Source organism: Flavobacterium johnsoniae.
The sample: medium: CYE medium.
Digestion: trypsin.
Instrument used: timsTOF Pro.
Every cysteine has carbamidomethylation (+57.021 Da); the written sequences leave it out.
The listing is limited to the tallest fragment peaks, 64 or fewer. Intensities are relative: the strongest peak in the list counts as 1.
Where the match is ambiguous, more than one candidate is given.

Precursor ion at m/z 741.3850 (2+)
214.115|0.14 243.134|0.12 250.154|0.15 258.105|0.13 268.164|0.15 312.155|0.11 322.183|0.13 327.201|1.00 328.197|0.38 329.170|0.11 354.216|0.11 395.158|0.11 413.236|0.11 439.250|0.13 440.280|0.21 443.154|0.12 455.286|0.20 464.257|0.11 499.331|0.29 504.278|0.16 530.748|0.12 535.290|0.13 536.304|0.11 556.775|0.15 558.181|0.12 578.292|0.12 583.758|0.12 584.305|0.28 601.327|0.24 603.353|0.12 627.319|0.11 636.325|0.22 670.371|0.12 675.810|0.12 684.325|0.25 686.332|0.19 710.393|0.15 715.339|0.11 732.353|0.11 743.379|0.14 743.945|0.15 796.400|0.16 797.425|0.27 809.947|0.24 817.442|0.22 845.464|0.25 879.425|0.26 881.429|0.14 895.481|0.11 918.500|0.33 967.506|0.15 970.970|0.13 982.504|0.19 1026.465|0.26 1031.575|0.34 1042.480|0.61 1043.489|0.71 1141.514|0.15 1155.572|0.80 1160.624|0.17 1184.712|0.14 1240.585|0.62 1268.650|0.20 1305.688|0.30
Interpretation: NVLIYFDNDLQK
Conf.: 90%
Chemical formula: C68H104N16O21 | Calculated monoisotopic mass: 1480.7562 Da | Matched intensity: 32% | Backbone bonds with an ion: 5 of 11 | From protein: MCP methyltransferase, CheR-type (SAMN05444388_104232, A0A1M5MN66) | Position in protein: 212-223 | Observed mass: 1480.755 Da
Peak assignments: b3 = 327.201 | y9 = 1155.572 | y8 13C = 1043.489 | y8 = 1042.480 | y7 = 879.425 | b4 = 440.280 | y10 = 1268.650 | b2 = 214.115 | y9(2+) = 578.292 | b5 = 603.353 | y6 = 732.353 | y6-NH3 = 715.339